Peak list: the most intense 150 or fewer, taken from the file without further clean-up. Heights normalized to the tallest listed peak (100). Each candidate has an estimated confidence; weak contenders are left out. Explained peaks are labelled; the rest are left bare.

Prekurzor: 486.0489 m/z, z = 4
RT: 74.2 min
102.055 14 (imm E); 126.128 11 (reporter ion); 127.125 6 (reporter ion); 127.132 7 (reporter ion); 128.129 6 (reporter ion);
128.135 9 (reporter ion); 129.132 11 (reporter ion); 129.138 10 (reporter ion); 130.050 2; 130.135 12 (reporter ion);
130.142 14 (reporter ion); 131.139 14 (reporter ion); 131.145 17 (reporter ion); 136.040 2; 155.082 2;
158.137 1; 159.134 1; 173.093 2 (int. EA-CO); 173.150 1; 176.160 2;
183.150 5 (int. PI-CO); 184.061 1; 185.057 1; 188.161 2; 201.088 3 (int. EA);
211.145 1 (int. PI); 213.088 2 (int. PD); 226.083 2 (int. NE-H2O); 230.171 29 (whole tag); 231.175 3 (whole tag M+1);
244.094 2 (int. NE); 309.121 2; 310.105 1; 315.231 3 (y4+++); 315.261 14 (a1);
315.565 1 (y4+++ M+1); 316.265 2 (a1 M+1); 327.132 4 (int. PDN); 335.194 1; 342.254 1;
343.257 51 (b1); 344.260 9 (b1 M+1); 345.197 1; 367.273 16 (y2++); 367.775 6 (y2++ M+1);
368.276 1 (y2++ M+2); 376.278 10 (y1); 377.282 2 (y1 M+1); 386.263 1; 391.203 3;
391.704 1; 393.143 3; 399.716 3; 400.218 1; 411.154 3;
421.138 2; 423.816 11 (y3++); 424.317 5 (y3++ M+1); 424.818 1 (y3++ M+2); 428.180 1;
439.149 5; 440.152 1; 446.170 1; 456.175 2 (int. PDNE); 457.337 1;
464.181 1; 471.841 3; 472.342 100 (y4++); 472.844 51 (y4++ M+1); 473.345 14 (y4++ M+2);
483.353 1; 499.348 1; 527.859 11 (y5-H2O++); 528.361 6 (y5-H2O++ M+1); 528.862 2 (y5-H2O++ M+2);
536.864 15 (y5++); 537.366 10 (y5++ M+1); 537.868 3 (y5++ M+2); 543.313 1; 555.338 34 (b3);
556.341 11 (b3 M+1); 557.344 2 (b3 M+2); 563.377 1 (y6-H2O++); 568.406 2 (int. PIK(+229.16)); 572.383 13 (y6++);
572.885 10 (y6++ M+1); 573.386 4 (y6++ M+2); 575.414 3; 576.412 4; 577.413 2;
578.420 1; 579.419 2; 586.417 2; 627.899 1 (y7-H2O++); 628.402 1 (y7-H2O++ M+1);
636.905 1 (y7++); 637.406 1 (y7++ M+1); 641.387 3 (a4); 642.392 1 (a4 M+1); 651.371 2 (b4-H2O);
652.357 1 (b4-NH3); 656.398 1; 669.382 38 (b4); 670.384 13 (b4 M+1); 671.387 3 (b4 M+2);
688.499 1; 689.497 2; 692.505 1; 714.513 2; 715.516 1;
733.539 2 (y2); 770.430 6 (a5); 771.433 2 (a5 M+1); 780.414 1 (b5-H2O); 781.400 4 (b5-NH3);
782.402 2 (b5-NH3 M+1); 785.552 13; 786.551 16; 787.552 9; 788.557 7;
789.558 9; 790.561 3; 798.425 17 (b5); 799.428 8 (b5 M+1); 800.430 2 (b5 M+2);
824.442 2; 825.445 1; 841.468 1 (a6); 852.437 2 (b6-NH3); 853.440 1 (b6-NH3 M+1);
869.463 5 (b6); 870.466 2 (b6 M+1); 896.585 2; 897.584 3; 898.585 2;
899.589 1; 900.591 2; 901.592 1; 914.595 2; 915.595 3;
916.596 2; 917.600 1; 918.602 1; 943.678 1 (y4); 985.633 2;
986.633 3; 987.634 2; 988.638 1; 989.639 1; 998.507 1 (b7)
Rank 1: (+229.16)-IPDNEAEPIK(+229.16)K(+229.16)
Probability correct: 99%
Modified residues: a TMT 6/10/11-plex tag on the N-terminus, a TMT 6/10/11-plex tag on K10 and a TMT 6/10/11-plex tag on K11
Molecular formula: C79[13C]12H152N17[15N]3O25
Matched intensity: 82%
Bonds covered: 9 of 10
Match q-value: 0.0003
Taxon: Desulfitobacterium hafniense
Residues whose order the peaks leave open: P2-D3

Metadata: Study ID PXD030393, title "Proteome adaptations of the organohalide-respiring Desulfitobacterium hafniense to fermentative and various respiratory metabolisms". Biological source: Desulfitobacterium hafniense DCB-2. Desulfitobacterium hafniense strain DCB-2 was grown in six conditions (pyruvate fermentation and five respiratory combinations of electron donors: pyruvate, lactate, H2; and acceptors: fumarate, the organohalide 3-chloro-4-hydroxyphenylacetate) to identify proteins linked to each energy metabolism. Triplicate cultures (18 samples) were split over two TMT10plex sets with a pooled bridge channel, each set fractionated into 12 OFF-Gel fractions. Conditions of this sample: strain: DCB-2; material: cells; extract: OFF-Gel peptide fraction; fraction: 03. Protease for the digest: trypsin. MS/MS on Orbitrap Fusion Lumos, fragmentation by HCD.